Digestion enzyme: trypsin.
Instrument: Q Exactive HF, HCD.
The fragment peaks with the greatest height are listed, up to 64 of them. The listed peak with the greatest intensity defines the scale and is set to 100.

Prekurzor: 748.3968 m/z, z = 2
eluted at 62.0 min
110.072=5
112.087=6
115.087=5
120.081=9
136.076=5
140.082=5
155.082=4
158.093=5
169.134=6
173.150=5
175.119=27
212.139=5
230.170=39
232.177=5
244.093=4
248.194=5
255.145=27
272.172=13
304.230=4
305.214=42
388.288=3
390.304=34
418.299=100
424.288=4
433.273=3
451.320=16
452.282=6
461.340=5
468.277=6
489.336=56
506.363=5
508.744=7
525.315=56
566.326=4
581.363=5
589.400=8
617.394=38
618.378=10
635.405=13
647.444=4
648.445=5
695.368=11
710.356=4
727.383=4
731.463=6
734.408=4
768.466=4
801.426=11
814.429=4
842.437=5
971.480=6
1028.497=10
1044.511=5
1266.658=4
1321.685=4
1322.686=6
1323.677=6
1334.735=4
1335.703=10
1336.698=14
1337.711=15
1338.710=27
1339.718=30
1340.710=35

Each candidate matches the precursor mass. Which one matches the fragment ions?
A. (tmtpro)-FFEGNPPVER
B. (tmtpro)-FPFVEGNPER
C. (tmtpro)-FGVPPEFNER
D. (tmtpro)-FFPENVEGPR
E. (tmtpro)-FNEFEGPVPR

The answer is E. Totals of matched b and y ions: 4 for A, 4 for B, 4 for C, 5 for D and 12 for E.

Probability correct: 99%
Peak labels:
* 112.09 = imm(R-NH3)
* 120.08 = imm(F)
* 158.09 = y1-NH3
* 175.12 = y1
* 255.15 = y2-NH3
* 272.17 = y2
* 305.21 = tag ion
* 424.29 = a1
* 452.28 = b1
* 525.32 = y5
* 566.33 = b2
* 695.37 = b3
* 801.43 = y7
* 842.44 = b4
* 971.48 = b5
* 1028.50 = b6
* 1044.51 = y9
* 1321.69 = b9
* 1322.69 = b9 13C